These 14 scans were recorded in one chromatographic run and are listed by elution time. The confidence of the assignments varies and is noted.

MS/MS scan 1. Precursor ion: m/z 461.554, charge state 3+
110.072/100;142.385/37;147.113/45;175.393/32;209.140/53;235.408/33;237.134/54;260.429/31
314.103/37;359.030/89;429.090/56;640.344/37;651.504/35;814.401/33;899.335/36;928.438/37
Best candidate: HVATC[Carbamidomethyl]SSDQHIK
Conf.: fairly high
Modifications: carbamidomethylation on C5
Interpreted peaks: 147.11 = y1, 640.34 = y5, 814.40 = y7, 237.13 = b2, 209.14 = a2, 110.07 = immonium H

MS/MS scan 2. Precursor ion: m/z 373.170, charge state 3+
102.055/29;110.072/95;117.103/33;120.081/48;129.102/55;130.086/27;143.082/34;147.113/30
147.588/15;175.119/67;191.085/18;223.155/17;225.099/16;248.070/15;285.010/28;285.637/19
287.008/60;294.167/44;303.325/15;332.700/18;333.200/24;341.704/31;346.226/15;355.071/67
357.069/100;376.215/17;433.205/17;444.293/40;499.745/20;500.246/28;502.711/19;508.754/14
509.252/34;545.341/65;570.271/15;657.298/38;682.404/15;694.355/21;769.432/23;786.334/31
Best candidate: LSMESHEER
Conf.: high
Modifications: none | Peptide ends: one end was not made by the enzyme
Interpreted peaks: 175.12 = y1, 433.21 = y3, 570.27 = y4, 285.64 = y4²⁺, 657.30 = y5, 786.33 = y6, 502.71 = y8²⁺, 102.06 = immonium E, 110.07 = immonium H

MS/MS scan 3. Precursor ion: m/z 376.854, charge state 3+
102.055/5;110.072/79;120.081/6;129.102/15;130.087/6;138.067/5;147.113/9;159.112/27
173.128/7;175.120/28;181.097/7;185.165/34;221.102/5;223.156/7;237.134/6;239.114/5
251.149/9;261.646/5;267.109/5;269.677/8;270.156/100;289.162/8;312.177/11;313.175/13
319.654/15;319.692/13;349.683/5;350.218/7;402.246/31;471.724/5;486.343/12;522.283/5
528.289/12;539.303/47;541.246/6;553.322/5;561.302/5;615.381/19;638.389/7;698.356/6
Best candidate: SVPM[Oxidation]HSAIDR
Conf.: medium
Interpreted peaks: 175.12 = y1, 561.30 = y5, 698.36 = y6, 349.68 = y6²⁺, 471.72 = y8²⁺, 159.11 = a2, 110.07 = immonium H

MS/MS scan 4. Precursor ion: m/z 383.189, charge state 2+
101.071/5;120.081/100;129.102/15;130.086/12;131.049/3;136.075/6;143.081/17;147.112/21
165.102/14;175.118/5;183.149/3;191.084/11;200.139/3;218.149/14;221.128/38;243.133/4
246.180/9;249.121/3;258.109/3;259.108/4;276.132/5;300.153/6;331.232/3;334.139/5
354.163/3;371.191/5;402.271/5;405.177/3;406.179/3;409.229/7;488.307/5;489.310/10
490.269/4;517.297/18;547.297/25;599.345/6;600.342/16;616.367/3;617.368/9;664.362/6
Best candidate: SMGPAFR
Conf.: low
Interpreted peaks: 175.12 = y1, 490.27 = y4, 547.30 = y5, 191.08 = a2, 120.08 = immonium F

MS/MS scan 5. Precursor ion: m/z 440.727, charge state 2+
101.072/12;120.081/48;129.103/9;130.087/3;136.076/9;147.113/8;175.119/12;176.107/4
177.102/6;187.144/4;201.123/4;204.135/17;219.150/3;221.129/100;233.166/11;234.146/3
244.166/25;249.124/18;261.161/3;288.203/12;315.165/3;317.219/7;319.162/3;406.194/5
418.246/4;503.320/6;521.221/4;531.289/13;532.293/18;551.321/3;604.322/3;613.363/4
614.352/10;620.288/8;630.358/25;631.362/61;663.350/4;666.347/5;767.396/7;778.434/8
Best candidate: FLVDSN[Deamidated]GK
Conf.: fairly high
Modifications: deamidation on N6
Interpreted peaks: 147.11 = y1, 204.14 = y2, 319.16 = y3, 406.19 = y4, 521.22 = y5, 620.29 = y6, 261.16 = b2, 129.10 = y1-H2O, 130.09 = y1-NH3, 233.17 = a2, 120.08 = immonium F

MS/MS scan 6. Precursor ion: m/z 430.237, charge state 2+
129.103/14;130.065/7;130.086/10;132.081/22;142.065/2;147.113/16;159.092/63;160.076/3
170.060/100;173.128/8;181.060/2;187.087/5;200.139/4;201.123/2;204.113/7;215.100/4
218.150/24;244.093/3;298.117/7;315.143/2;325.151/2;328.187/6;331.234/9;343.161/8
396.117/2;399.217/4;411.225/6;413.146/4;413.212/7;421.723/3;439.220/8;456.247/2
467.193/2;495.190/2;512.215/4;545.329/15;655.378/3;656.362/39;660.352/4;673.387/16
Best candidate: WQDVIAK
Conf.: high
Modifications: none | Peptide ends: one end was not made by the enzyme
Interpreted peaks: 147.11 = y1, 218.15 = y2, 331.23 = y3, 545.33 = y5, 673.39 = y6, 315.14 = b2, 129.10 = y1-H2O, 130.09 = y1-NH3, 200.14 = y2-H2O, 201.12 = y2-NH3, 655.38 = y6-H2O, 656.36 = y6-NH3, 298.12 = b2-NH3, 413.15 = b3-NH3, 512.22 = b4-NH3, 421.72 = precursor-NH3²⁺, 244.09 = QD internal, 328.19 = DVI internal, 343.16 = QDV internal, 456.25 = QDVI internal, 159.09 = immonium W

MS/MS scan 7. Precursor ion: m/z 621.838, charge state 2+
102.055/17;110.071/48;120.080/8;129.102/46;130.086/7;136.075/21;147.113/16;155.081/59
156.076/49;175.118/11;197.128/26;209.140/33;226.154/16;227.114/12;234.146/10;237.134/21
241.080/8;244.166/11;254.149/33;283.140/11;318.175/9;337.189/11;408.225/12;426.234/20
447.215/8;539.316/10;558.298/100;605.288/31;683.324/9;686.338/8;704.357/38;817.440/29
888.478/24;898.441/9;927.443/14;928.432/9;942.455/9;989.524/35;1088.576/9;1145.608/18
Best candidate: PGVTAIVGTEGNK
Conf.: high
Modifications: none
Interpreted peaks: 147.11 = y1, 318.18 = y3, 447.22 = y4, 605.29 = y6, 704.36 = y7, 817.44 = y8, 888.48 = y9, 989.52 = y10, 1145.61 = y12, 155.08 = b2, 254.15 = b3, 426.23 = b5, 539.32 = b6, 129.10 = y1-H2O, 130.09 = y1-NH3, 686.34 = y7-H2O, 337.19 = b4-H2O, 408.23 = b5-H2O, 226.15 = a3, 102.06 = immonium E

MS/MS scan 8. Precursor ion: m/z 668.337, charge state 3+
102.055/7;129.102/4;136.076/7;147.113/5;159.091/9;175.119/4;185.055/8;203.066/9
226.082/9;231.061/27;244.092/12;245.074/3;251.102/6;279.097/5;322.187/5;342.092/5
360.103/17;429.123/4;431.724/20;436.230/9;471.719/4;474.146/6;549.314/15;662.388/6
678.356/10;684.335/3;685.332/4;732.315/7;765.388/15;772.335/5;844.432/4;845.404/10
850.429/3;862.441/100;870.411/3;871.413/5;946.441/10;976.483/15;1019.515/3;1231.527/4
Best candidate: THNYQQLVDNQPLAAYK
Conf.: medium
Interpreted peaks: 147.11 = y1, 662.39 = y6, 1019.52 = y9, 772.34 = b6, 129.10 = y1-H2O, 136.08 = immonium Y

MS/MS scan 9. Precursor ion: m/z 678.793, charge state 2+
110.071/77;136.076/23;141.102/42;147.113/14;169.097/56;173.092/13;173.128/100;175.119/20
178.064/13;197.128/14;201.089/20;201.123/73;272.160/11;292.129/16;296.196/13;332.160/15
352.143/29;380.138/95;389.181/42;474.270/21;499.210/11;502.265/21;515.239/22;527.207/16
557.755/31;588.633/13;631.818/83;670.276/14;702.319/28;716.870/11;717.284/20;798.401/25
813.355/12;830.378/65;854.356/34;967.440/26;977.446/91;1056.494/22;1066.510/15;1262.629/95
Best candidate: C[Pyro-carbamidomethyl]VHFQNSYYR
Conf.: medium
Interpreted peaks: 175.12 = y1, 702.32 = y5, 830.38 = y6, 977.45 = y7, 557.76 = y8²⁺, 380.14 = b3, 527.21 = b4, 813.36 = y6-NH3, 352.14 = a3, 499.21 = a4, 670.28 = precursor-NH3²⁺, 110.07 = immonium H, 136.08 = immonium Y

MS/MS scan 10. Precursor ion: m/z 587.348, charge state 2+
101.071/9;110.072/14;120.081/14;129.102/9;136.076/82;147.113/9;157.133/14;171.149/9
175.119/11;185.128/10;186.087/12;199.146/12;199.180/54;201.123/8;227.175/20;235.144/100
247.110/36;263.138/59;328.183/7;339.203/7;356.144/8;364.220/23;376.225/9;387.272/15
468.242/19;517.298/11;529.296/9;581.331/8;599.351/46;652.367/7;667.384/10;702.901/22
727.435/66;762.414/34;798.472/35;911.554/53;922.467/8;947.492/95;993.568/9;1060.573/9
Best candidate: YVIAPIQELK
Conf.: high
Modifications: none | Peptide ends: one end was not made by the enzyme
Interpreted peaks: 147.11 = y1, 517.30 = y4, 727.44 = y6, 364.22 = y6²⁺, 798.47 = y7, 911.55 = y8, 263.14 = b2, 376.23 = b3, 129.10 = y1-H2O, 235.14 = a2, 157.13 = IA-CO internal, 185.13 = IA internal, 339.20 = PIQ internal, 468.24 = PIQE internal, 581.33 = PIQEL internal, 101.07 = immonium Q, 136.08 = immonium Y

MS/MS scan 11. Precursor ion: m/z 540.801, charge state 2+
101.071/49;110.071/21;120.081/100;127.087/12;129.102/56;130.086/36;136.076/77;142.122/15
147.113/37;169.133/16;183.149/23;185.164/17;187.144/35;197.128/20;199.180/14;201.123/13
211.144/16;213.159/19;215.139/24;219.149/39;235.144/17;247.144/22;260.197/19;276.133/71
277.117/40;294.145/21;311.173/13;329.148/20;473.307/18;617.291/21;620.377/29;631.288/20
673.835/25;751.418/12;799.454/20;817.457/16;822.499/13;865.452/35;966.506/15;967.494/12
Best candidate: LTNMFGGVLK via the M+1 peak
Conf.: high
Modifications: none
Interpreted peaks: 147.11 = y1, 260.20 = y2, 473.31 = y5, 620.38 = y6, 751.42 = y7, 865.45 = y8, 966.51 = y9, 215.14 = b2, 129.10 = y1-H2O, 130.09 = y1-NH3, 197.13 = b2-H2O, 311.17 = b3-H2O, 187.14 = a2, 120.08 = immonium F

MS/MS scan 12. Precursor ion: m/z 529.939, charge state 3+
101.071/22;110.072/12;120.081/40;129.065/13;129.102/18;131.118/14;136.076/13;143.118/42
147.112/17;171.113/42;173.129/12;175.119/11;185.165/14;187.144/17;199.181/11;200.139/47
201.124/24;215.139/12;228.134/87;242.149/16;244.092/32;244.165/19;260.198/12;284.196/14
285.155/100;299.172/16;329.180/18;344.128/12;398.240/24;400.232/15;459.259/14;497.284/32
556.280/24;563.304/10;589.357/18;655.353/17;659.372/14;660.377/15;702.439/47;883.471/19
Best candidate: IQFSPMDITLHER via the M+1 peak
Conf.: medium
Interpreted peaks: 175.12 = y1, 655.35 = y5, 883.47 = y7, 556.28 = y9²⁺, 242.15 = b2, 101.07 = immonium Q, 110.07 = immonium H, 120.08 = immonium F

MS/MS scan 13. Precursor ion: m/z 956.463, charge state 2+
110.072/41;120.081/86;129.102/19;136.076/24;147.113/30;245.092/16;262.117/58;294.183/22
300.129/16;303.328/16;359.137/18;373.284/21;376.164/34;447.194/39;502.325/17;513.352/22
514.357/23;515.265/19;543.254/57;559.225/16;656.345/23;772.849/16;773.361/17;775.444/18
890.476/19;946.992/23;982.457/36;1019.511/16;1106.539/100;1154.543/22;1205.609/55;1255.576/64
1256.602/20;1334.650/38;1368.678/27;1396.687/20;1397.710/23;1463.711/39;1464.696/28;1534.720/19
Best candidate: EIYHITTAPAEFEDFK via the M+1 peak
Conf.: fairly high
Modifications: none
Interpreted peaks: 147.11 = y1, 294.18 = y2, 982.46 = y8, 1154.54 = y10, 1368.68 = y12, 543.25 = b4, 656.35 = b5, 129.10 = y1-H2O, 515.27 = a4, 110.07 = immonium H, 120.08 = immonium F, 136.08 = immonium Y

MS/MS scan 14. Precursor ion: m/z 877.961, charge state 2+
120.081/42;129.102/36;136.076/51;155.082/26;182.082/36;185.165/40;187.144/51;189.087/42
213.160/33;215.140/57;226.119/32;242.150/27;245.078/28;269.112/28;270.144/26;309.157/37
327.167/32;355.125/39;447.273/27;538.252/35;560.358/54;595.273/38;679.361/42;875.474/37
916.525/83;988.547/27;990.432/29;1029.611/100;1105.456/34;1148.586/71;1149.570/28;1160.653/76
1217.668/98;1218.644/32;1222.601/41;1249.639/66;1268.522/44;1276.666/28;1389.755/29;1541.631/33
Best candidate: VPIHIVQELMGPATSY
Conf.: high
Modifications: none | Peptide ends: one end was not made by the enzyme
Interpreted peaks: 182.08 = y1, 269.11 = y2, 538.25 = y5, 595.27 = y6, 447.27 = b4, 560.36 = b5, 916.53 = b8, 1029.61 = b9, 1160.65 = b10, 1217.67 = b11, 226.12 = GPA internal, 270.14 = PAT internal, 327.17 = GPAT internal, 136.08 = immonium Y

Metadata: Protease for the digest: trypsin. Frag. method: HCD.